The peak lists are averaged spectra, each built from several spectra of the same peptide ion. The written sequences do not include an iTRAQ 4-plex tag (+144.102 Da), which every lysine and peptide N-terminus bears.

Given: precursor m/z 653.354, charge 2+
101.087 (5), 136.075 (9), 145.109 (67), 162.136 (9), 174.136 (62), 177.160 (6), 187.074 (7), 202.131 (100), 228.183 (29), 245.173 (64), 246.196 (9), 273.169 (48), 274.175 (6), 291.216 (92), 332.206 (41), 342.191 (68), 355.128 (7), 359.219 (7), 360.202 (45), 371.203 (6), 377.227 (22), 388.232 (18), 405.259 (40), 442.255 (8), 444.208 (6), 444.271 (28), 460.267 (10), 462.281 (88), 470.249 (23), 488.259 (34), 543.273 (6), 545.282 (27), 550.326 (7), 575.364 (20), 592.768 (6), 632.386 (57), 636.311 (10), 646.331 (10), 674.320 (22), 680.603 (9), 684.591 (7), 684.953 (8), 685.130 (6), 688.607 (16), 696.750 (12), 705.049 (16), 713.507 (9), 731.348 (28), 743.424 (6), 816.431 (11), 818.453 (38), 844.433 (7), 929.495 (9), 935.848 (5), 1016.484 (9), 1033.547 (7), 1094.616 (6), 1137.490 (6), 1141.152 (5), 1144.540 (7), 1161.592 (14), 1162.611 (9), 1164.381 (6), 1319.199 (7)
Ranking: {"GASQGEGLGNK": "very strong, 99%"}
Modifications: only the fixed ones
Calculated mass: 1304.6928 Da
Share of listed intensity explained: 77%
Bond coverage: 10 of 10
Fragment ions: 291.216 y1; 405.259 y2; 462.281 y3; 575.364 y4; 632.386 y5; 818.453 y7; 1033.547 y9; 202.131 b1; 273.169 b2; 360.202 b3; 488.259 b4; 545.282 b5; 674.320 b6; 731.348 b7; 844.433 b8; 388.232 y2-17; 444.271 y3-18; 743.424 y6-18; 342.191 b3-18; 470.249 b4-18; 174.136 a1; 245.173 a2; 332.206 a3; 460.267 a4; 646.331 a6; 816.431 a8; 187.074 internal-GE; 145.109 tag ion; 274.175 b2 isotope

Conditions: Source organism: Arabidopsis thaliana. Fragmented by HCD.